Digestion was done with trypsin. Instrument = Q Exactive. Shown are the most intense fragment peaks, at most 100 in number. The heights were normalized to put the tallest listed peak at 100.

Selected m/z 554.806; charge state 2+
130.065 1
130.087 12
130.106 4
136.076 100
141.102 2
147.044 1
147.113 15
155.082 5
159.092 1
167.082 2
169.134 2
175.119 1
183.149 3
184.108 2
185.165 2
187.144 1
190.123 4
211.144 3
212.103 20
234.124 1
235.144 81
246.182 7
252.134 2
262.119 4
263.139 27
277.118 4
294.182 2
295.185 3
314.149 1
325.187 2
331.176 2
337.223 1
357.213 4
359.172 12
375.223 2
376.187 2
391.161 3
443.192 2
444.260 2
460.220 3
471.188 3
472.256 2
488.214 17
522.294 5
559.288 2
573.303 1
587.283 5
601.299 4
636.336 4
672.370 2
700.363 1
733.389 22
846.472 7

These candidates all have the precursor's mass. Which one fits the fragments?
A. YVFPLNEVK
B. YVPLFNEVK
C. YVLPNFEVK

C

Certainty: confident
Annotation: y1-NH3 (130.087), immonium Y (136.076), y1 (147.113), int LP-CO (183.149), int PN-CO (184.108), int LP (211.144), int PN (212.103), int NF-CO (234.124), a2 (235.144), y2 (246.182), int NF (262.119), b2 (263.139), int FE (277.118), int LPN (325.187), y3-H2O (357.213), int PNF (359.172), y3 (375.223), int FEV (376.187), int NFE (391.161), int LPNF (472.256), int PNFE (488.214), y4 (522.294), int PNFEV (587.283), y5 (636.336), y6 (733.389), y7 (846.472)